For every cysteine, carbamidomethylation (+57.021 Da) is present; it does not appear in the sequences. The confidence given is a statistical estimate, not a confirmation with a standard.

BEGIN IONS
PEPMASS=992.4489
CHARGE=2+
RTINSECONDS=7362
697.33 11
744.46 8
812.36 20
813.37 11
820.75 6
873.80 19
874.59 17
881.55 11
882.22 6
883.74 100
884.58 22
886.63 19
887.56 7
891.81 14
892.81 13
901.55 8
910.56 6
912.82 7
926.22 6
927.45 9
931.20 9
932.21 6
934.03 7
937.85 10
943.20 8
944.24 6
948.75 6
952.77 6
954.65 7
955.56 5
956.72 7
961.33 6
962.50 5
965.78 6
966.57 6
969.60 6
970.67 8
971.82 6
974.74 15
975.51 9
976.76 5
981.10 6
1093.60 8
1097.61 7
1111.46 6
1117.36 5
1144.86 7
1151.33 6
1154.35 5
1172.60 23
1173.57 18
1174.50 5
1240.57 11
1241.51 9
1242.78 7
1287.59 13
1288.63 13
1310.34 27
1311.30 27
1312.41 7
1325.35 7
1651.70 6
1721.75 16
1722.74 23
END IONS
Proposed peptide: LEQYYDPSDEPIAEAPF
Estimated confidence: probable
Next best: none found
Mods: none
Elemental formula: C91H126N18O32
Precursor error: +2.4 ppm
Intensity explained: 22%
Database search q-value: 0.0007
Source protein: Mitogen-activated protein kinase 1 (MAPK1, P28482)
Residues: 313-329
Neutral mass: 1982.883 Da
Stretches of unproven order: L1-Y5, P7-D9, P11-A15, P16-F17
Assigned peaks:
697.33: b5
744.46: y7
812.36: b6
813.37: b6 isotope
1111.46: b9
1172.60: y11
1173.57: y11 isotope
1240.57: b10
1241.51: b10 isotope
1287.59: y12
1288.63: y12 isotope
1721.75: b15

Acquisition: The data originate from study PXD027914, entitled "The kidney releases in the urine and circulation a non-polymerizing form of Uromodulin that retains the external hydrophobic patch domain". The biological source of the sample is Homo sapiens. Recorded for this sample: method: Orbitrap Fusion Lumos, chymotrypsin digest, CID. Protease used: chymotrypsin. The experiment used CID for fragmentation. Fragment m/z values are accurate only to about 0.5.